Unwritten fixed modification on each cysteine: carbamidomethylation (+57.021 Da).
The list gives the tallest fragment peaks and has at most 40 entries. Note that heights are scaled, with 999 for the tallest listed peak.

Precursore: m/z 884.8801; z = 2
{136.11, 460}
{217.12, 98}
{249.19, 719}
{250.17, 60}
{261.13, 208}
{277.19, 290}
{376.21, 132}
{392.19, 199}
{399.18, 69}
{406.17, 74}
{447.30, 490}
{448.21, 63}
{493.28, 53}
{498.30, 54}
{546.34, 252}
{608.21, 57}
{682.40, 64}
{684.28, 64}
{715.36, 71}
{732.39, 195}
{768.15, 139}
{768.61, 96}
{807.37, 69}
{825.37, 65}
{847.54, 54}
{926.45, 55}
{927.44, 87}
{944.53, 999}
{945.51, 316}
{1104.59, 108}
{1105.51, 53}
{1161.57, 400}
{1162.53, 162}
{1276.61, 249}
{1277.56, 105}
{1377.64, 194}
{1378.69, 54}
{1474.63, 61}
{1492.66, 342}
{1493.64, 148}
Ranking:
1) YLDTDGCPDWVADNK | firm, 99%
Molecular formula: C76H109N19O28S; Calculated mass: 1767.7410 Da; Mass error: +2.6 ppm; Share of listed intensity explained: 84%; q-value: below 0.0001; Organism: Nitrosopumilus maritimus
Peak labels: 249.19: a2, 261.13: y2, 277.19: b2, 376.21: y3, 392.19: b3, 447.30: y4, 448.21: y4 13C, 493.28: b4, 546.34: y5, 608.21: b5, 715.36: y6-17, 732.39: y6, 807.37: b7-18, 825.37: b7, 847.54: y7, 926.45: y8-18, 927.44: y8-17, 944.53: y8, 945.51: y8 13C, 1104.59: y9, 1105.51: y9 13C, 1161.57: y10, 1162.53: y10 13C, 1276.61: y11, 1277.56: y11 13C, 1377.64: y12, 1378.69: y12 13C, 1474.63: y13-18, 1492.66: y13, 1493.64: y13 13C

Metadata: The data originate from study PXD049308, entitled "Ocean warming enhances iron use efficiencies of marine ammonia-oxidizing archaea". Source species: Nitrosopumilus maritimus SCM1. Experimental condition: strain: SCM1; material: whole cells; medium: trace metal clean medium with 1 mM ammonia. Protease used: trypsin. Source instrument: Orbitrap Fusion. Expect fragment mass errors of up to 0.5 m/z.